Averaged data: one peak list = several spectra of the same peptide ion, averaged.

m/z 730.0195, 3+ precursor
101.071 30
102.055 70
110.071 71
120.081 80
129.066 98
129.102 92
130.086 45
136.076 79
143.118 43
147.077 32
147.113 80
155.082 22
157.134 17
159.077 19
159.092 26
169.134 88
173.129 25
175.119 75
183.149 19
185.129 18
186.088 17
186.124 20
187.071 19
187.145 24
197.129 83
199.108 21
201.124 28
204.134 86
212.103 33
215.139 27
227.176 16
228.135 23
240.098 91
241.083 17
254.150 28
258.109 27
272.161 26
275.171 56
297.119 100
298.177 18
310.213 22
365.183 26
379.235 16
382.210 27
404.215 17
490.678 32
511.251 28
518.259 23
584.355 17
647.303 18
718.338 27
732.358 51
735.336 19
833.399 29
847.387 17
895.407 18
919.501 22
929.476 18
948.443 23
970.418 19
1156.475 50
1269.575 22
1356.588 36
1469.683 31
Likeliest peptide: EQGLTPVLCIGETEAENEAGK, 0.99
Modifications: none | Backbone bonds with an ion: 9 of 20 | Protein: Triosephosphate isomerase (tpiA, P0A858) | Protein positions: 118-138 | Protein's organism: Escherichia coli | Order not fixed by the main ion series: E1-Q2, G3-T13
Interpreted peaks: [(147.113, "y1 +K"), (204.134, "y2 +G"), (275.171, "y3 +A"), (404.215, "y4 +E"), (518.259, "y5 +N"), (647.303, "y6 +E"), (718.338, "y7 +A"), (847.387, "y8 +E"), (258.109, "b2 +EQ"), (129.102, "y1-18"), (130.086, "y1-17"), (186.124, "y2-18"), (240.098, "b2-18"), (241.083, "b2-17"), (297.119, "b3-18"), (511.251, "b5-18"), (102.055, "a1"), (254.150, "int GLT-18"), (272.161, "int GLT"), (298.177, "int TPV"), (310.213, "int PVL"), (101.071, "imm. Q")]

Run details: Sample source (organism): Escherichia coli. Ions fragmented via HCD.